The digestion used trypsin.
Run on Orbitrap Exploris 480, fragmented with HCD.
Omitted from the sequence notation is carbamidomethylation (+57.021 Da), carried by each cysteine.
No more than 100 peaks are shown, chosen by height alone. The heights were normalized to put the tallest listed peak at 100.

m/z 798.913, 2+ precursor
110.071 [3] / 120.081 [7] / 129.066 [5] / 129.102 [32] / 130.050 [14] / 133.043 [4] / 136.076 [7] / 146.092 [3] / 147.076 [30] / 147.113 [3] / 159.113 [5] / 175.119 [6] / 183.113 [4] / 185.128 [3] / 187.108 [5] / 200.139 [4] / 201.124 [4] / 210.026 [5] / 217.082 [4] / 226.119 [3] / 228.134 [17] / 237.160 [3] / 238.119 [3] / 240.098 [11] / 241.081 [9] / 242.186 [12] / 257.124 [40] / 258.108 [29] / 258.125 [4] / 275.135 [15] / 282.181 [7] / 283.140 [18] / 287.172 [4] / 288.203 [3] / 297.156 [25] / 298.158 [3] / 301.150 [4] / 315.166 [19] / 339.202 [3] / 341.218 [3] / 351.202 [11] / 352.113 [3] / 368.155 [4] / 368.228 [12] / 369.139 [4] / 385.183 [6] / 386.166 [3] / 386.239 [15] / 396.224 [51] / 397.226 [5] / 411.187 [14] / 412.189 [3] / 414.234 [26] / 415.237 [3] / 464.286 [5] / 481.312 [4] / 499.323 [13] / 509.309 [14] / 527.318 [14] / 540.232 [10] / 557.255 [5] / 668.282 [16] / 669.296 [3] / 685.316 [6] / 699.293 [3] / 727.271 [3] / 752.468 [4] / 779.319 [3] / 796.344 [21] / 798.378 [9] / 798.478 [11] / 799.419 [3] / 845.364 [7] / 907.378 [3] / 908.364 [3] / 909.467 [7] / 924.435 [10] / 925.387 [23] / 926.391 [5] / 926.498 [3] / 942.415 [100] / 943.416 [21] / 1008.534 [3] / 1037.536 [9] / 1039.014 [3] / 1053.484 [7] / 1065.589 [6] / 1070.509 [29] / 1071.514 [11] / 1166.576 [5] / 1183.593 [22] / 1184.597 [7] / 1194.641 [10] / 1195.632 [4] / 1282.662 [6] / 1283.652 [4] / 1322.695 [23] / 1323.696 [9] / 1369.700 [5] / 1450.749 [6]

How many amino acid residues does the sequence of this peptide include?
15 residues long.

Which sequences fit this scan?
GGLSVIKPPTDEQQQ
Posterior probability: 99%

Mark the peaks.
129.07: y1-H2O | 130.05: y1-NH3 | 147.08: y1 | 159.11: internal SV-CO | 183.11: internal LS-H2O | 187.11: internal SV | 200.14: a3 | 201.12: internal LS | 217.08: internal TD | 228.13: b3 | 242.19: internal IK | 257.12: y2-H2O | 258.11: y2-NH3 | 258.13: y2-H2O+i | 275.14: y2 | 287.17: a4 | 297.16: b4-H2O | 298.16: b4-H2O+i | 315.17: b4 | 385.18: y3-H2O | 386.17: y3-NH3 | 386.24: a5 | 396.22: b5-H2O | 397.23: b5-H2O+i | 411.19: internal PPTD | 412.19: internal PPTD+i | 414.23: b5 | 415.24: b5+i | 499.32: a6 | 509.31: b6-H2O | 527.32: b6 | 540.23: internal PPTDE | 699.29: internal PTDEQQ | 752.47: b8 | 845.36: y7 | 925.39: y8-NH3 | 926.39: y8-NH3+i | 942.42: y8 | 943.42: y8+i | 1053.48: y9-NH3 | 1065.59: b11 | 1070.51: y9 | 1071.51: y9+i | 1166.58: y10-NH3 | 1183.59: y10 | 1184.60: y10+i | 1194.64: b12 | 1282.66: y11 | 1322.70: b13 | 1323.70: b13+i | 1369.70: y12 | 1450.75: b14

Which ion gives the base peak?
Ion: y8. m/z: 942.415. Corresponds to the last 8 residues (PPTDEQQQ), charge 1+.